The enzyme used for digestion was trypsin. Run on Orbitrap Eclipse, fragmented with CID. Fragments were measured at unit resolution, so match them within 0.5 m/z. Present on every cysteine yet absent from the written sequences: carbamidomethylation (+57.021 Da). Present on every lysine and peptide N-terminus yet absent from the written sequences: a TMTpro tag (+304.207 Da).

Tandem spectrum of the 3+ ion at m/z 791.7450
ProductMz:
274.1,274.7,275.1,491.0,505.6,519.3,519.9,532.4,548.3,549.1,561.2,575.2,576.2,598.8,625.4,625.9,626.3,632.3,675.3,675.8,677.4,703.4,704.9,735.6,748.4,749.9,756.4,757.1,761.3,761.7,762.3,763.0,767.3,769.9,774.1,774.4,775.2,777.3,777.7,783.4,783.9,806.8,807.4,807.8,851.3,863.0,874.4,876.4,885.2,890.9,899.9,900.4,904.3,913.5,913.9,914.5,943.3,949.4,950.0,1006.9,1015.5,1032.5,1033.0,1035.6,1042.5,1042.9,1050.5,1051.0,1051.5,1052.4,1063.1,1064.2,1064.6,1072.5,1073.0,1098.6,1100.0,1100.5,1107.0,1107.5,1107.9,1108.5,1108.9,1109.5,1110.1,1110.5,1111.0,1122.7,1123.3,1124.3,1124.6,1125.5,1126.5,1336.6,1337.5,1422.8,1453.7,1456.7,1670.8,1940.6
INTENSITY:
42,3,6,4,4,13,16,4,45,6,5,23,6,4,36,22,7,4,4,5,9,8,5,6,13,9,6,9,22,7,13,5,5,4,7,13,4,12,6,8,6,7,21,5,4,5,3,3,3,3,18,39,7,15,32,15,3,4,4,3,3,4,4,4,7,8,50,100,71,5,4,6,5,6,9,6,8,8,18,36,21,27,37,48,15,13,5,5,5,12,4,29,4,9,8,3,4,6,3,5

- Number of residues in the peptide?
  17 residues long.

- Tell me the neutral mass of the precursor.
  2372.213 Da, where the mass equals 3 times (m/z − 1.00728).

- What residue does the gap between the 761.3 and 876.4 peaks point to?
  Gap 115.1: aspartate (D), residue mass 115.0.

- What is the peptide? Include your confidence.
  GADGKPDTFDADVSDVR (0.99)

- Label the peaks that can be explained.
  1051.0 b15^2, 548.3 b3, 274.1 y2, 900.4 b12^2, 625.4 b7^2, 913.9 y14^2, 575.2 y5, 761.3 y7, 807.4 b10^2, 519.3 b5^2, 1124.3 y10, 1336.6 y12, 1100.0 b16^2, 1337.5 y12 iso1, 576.2 y5 iso1, 549.1 b3 iso1, 675.8 b8^2, 949.4 b13^2, 885.2 y13^2, 876.4 y8

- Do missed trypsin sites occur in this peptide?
  No site was missed.

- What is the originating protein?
  3-polyprenyl-4-hydroxybenzoate carboxy-lyase UbiX (KY5_4602, A0A291QCW0), residues 48 to 64.